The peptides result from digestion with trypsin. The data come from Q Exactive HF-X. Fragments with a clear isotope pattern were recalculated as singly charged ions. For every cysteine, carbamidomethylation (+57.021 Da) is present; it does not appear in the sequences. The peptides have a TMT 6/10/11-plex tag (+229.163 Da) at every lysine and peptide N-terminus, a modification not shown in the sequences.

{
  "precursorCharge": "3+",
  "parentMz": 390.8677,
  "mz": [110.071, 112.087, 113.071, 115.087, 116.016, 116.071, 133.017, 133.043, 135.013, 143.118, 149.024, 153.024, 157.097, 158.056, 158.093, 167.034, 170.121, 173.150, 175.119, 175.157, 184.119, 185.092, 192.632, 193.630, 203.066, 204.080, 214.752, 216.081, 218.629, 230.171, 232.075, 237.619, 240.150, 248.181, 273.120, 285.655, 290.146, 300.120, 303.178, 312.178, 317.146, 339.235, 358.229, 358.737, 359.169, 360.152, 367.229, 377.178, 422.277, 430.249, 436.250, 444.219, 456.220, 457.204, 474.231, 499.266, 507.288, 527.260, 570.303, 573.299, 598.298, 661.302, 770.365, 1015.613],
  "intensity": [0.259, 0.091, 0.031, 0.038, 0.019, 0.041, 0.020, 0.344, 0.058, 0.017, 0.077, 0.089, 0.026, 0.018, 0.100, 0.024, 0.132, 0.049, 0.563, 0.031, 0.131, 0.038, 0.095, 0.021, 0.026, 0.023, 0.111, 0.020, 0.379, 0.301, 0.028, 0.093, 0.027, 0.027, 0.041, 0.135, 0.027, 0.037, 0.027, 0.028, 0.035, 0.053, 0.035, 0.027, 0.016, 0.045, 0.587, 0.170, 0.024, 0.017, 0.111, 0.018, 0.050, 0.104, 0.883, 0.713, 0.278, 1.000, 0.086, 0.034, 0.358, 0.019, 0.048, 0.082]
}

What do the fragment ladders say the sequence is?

Charge 3+ and m/z 390.8677 put the neutral mass of the precursor at 1169.581 Da.

y series read C-terminus first; origin at water plus a proton (19.018):
y1 175.119: +156.101 = R
y2 290.146: +115.027 = D
y3 377.178: +87.032 = S
y4 474.231: +97.053 = P
y5 573.299: +99.068 = V
Between the last y ion and the whole peptide (MH+): 597.29 = unidentified residues

b ions read from the N-terminal end; the starting point is a proton (1.007):
b1 367.229: +366.222 = H with the terminal +229.16
b2 527.260: +160.031 = C(+57.02)
b3 598.298: +71.038 = A

The peptide matched here is HCAVPSDR; its mass is calculated as 1169.581 Da.

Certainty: 99%
Fragment ions:
175.12: y1
290.15: y2
377.18: y3
474.23: y4
237.62: y4++
573.30: y5
367.23: b1
184.12: b1++
527.26: b2
598.30: b3
158.09: y1-NH3
273.12: y2-NH3
359.17: y3-H2O
360.15: y3-NH3
456.22: y4-H2O
457.20: y4-NH3
339.24: a1
499.27: a2
570.30: a3
157.10: internal PS-CO
185.09: internal PS
203.07: internal SD
204.08: internal CA-CO
232.08: internal CA
300.12: internal PSD
110.07: imm. H
112.09: imm. R-NH3
133.04: imm. C(cam)
230.17: tag ion